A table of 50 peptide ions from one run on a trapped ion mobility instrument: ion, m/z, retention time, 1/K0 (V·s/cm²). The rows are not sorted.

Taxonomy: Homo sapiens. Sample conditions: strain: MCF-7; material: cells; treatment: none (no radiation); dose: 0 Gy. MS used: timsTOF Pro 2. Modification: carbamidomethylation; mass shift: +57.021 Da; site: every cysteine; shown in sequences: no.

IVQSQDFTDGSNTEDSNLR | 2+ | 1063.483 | 24.1 min | 1.176
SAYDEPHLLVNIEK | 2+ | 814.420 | 39.4 min | 1.091
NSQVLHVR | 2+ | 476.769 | 3.4 min | 0.832
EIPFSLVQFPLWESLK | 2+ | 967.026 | 88.4 min | 1.173
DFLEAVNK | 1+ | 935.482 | 29.4 min | 1.275
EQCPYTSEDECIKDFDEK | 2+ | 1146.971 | 27.6 min | 1.202
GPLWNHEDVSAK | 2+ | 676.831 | 14.0 min | 0.985
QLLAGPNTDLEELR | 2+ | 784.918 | 47.5 min | 1.101
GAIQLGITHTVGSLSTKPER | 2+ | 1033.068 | 32.9 min | 1.272
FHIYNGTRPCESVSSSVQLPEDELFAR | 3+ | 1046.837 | 54.0 min | 1.035
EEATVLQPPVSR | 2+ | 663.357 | 25.5 min | 0.955
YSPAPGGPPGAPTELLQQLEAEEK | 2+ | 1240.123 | 71.3 min | 1.299
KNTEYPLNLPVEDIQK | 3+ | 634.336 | 43.5 min | 0.832
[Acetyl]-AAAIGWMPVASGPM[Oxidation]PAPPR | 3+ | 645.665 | 68.9 min | 0.864
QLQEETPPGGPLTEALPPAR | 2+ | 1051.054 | 47.4 min | 1.194
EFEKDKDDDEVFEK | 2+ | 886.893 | 11.1 min | 1.105
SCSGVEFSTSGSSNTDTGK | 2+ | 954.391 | 21.9 min | 1.120
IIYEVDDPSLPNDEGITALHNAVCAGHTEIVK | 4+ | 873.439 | 61.4 min | 1.088
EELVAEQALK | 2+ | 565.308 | 21.6 min | 0.903
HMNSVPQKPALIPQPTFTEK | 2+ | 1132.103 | 32.5 min | 1.266
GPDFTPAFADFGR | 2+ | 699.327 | 57.1 min | 0.985
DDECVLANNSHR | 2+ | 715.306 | 7.1 min | 1.031
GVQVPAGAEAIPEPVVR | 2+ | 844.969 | 45.8 min | 1.082
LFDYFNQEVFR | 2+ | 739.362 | 65.9 min | 1.015
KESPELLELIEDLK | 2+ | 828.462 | 74.5 min | 1.101
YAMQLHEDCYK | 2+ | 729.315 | 14.5 min | 1.019
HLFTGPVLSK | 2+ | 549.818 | 23.3 min | 0.900
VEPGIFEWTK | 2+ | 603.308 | 50.6 min | 0.915
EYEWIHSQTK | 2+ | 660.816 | 13.6 min | 0.975
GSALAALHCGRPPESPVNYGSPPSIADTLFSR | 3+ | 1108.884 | 60.3 min | 1.121
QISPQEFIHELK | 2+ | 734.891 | 46.7 min | 1.063
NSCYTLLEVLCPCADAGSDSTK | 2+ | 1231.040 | 70.3 min | 1.307
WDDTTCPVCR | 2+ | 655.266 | 14.8 min | 0.913
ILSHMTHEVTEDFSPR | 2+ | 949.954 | 26.3 min | 1.182
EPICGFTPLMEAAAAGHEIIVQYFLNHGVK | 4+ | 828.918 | 88.2 min | 1.041
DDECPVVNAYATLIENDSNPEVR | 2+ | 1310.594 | 73.5 min | 1.310
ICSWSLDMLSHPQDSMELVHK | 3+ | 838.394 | 60.6 min | 1.029
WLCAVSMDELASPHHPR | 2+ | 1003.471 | 38.7 min | 1.302
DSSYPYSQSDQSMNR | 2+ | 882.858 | 14.0 min | 1.084
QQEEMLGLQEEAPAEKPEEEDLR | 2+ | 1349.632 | 37.6 min | 1.320
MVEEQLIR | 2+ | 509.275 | 22.6 min | 0.845
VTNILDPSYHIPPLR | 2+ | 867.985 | 53.4 min | 1.123
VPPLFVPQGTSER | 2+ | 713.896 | 38.8 min | 1.050
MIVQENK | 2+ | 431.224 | 4.7 min | 0.789
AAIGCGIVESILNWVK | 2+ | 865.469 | 87.7 min | 1.132
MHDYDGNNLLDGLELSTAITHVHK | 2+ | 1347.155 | 57.2 min | 1.350
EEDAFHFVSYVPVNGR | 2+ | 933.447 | 51.7 min | 1.125
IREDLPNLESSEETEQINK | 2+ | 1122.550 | 32.0 min | 1.217
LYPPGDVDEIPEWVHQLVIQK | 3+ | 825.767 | 80.5 min | 1.033
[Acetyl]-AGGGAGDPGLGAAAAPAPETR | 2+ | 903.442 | 32.5 min | 1.191